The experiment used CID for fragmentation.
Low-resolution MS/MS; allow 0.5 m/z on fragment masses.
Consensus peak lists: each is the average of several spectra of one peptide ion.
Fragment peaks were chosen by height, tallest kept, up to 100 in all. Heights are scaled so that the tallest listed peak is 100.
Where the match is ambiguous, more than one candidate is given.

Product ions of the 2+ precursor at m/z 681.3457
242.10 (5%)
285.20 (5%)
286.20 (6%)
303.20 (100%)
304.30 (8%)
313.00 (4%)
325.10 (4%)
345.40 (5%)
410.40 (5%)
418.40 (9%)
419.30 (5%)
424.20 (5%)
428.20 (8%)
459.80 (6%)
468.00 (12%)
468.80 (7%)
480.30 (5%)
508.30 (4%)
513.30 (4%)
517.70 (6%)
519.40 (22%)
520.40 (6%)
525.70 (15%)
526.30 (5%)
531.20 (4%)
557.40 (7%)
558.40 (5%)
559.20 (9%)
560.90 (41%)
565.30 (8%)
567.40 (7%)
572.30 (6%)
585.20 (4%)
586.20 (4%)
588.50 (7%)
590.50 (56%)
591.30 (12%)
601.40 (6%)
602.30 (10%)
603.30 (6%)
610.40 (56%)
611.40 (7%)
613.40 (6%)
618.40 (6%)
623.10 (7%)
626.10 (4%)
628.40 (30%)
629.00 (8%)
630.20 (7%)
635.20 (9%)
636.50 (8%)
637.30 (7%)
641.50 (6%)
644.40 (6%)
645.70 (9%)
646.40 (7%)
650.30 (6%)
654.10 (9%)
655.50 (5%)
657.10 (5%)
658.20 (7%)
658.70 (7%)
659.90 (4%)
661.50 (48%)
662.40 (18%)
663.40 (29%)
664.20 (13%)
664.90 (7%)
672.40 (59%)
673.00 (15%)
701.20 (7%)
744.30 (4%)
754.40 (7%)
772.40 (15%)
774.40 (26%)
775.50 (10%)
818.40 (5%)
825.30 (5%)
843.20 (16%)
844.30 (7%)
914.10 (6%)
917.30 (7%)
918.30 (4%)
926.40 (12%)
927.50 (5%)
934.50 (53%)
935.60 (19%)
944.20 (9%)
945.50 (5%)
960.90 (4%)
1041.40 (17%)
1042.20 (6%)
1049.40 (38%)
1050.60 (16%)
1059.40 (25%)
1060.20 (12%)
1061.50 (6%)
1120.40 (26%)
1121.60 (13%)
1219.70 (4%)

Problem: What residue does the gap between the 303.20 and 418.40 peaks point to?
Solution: Delta = 115.20; match: aspartate (D) (residue mass 115.03).

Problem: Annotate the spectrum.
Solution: 303.20 (y2 +KR), 418.40 (y3 +D), 519.40 (y4 +T), 590.50 (y5 +A), 661.50 (y6 +A), 774.40 (y7 +L), 934.50 (y8 +C(cam)), 468.00 (y8(2+)), 1049.40 (y9 +D), 1120.40 (y10 +A), 560.90 (y10(2+)), 1219.70 (y11 +V), 610.40 (y11(2+)), 645.70 (y12(2+) +A), 242.10 (b3 +AAV), 428.20 (b5 +AD), 701.20 (b7 +C(cam)L), 772.40 (b8 +A), 843.20 (b9 +A), 944.20 (b10 +T), 1059.40 (b11 +D), 286.20 (y2-NH3), 572.30 (y5-H2O), 644.40 (y6-NH3), 754.40 (b8-H2O), 825.30 (b9-H2O), 926.40 (b10-H2O), 1041.40 (b11-H2O), 672.40 (parent-H2O(2+)), 520.40 (y4 13C), 662.40 (y6 13C), 775.50 (y7 13C), 844.30 (b9 13C), 927.50 (b10-H2O 13C), 935.60 (y8 13C), 1050.60 (y9 13C), 1121.60 (y10 13C)

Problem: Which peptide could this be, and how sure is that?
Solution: AAVADC(cam)LAATDKR
Confidence: 99%

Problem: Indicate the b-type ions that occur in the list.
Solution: b3, b5, b7, b8, b9, b10 and b11.

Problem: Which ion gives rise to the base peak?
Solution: m/z 303.20 is identified as y2, representing the last 2 residues (KR), charge 1+.

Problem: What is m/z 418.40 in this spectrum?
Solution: The ion at m/z 418.40 is y3, corresponding to the last 3 residues (DKR), charge 1+.

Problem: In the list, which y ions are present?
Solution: y2, y3, y4, y5, y6, y7, y8, y9, y10, y11 and y12.